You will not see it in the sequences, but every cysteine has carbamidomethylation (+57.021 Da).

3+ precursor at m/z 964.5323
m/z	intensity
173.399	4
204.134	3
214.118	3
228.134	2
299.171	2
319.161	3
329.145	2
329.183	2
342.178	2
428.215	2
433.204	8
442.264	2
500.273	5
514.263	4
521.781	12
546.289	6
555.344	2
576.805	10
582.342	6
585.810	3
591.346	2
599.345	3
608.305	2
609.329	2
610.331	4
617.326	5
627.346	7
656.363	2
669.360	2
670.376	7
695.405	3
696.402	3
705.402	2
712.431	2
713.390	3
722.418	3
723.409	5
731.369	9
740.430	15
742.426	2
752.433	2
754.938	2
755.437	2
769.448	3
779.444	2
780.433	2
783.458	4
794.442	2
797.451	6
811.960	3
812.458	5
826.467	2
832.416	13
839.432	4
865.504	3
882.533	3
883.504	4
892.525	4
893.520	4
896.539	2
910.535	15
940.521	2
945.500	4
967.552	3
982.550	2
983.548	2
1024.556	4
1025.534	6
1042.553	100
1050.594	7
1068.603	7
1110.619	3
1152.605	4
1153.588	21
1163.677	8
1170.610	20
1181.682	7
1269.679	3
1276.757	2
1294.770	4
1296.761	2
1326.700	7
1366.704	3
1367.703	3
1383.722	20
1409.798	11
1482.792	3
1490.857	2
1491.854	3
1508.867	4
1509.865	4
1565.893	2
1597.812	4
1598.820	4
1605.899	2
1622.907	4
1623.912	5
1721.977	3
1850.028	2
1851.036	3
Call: LGQSQLLGLGTILDVGGVQPLTNALNDGK
Probability: 0.99
Not ruled out: none in contention
Modified residues: none
Monoisotopic mass: 2890.5764 Da
Precursor error: -0.5 ppm
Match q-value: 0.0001
Organism: Ferrimicrobium acidiphilum
Identified fragments:
y2	204.134
y3	319.161
y4	433.204
y5	546.289
y6	617.326
y7	731.369
y8	832.416
y9	945.500
y10	1042.553
y10^2	521.781
y11	1170.610
y11^2	585.810
y12	1269.679
y13	1326.700
y14	1383.722
y15	1482.792
y16	1597.812
b3	299.171
b5	514.263
b6	627.346
b7	740.430
b8	797.451
b9	910.535
b10	967.552
b11	1068.603
b12	1181.682
b13	1294.770
b14	1409.798
b15	1508.867
b16	1565.893
b17	1622.907
b18	1721.977
b19	1850.028
y10-17	1025.534
y11-18	1152.605
y11-17	1153.588
y11-18^2	576.805
y14-17	1366.704
b6-18	609.329
b7-18	722.418
b7-17	723.409
b8-18	779.444
b9-18	892.525
b11-18	1050.594
b12-18	1163.677
b13-18	1276.757
b15-18	1490.857
a7	712.431
internal VGG	214.118
internal VQ	228.134
internal DVGG	329.145
internal SQL	329.183
internal GGVQ	342.178
internal SQLL	442.264
b9-18 isotope	893.520
y14-17 isotope	1367.703
b15-18 isotope	1491.854
b15 isotope	1509.865
y16 isotope	1598.820
b17 isotope	1623.912
b19 isotope	1851.036

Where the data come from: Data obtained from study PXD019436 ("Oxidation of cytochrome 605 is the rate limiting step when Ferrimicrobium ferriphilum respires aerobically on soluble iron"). Sample origin: Ferrimicrobium acidiphilum DSM 19497. The sample: run type: fraction series; strain: DSM 19497; material: cells; fraction: basic reverse phase fraction 05. Proteins were cut into peptides with trypsin. Spectra were recorded on Orbitrap Fusion using HCD fragmentation.